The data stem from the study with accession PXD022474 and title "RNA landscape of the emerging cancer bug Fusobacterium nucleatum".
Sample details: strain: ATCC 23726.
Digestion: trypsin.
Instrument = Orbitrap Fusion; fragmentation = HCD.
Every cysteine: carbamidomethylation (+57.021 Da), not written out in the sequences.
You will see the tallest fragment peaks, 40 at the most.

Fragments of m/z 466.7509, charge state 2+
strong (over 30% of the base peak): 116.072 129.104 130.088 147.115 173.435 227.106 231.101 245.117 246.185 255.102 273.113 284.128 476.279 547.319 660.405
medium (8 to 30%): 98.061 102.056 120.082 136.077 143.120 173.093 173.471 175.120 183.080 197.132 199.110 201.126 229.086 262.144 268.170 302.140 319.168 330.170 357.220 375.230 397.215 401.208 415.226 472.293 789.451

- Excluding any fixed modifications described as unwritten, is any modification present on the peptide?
  Yes, modified as follows: acetylation on the N-terminus.

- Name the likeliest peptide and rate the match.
  (+42.01)-TELATEVK - fairly high, 90%

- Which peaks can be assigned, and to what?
  147.115 → y1
246.185 → y2
375.230 → y3
476.279 → y4
547.319 → y5
660.405 → y6
789.451 → y7
273.113 → b2
129.104 → y1-H2O
130.088 → y1-NH3
357.220 → y3-H2O
255.102 → b2-H2O
116.072 → a1
245.117 → a2
173.093 → AT internal
231.101 → TE internal
284.128 → ATE-H2O internal
302.140 → ATE internal
330.170 → TEV internal
401.208 → ATEV internal
415.226 → ELAT internal
102.056 → imm E

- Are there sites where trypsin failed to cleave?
  It has none.

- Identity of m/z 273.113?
  The peak at m/z 273.113 is the ion b2, which here means the first 2 residues (TE), charge 1+.

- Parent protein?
  Alcohol dehydrogenase, iron-dependent (HMPREF0397_0443, D5RB58), residues 18 to 25.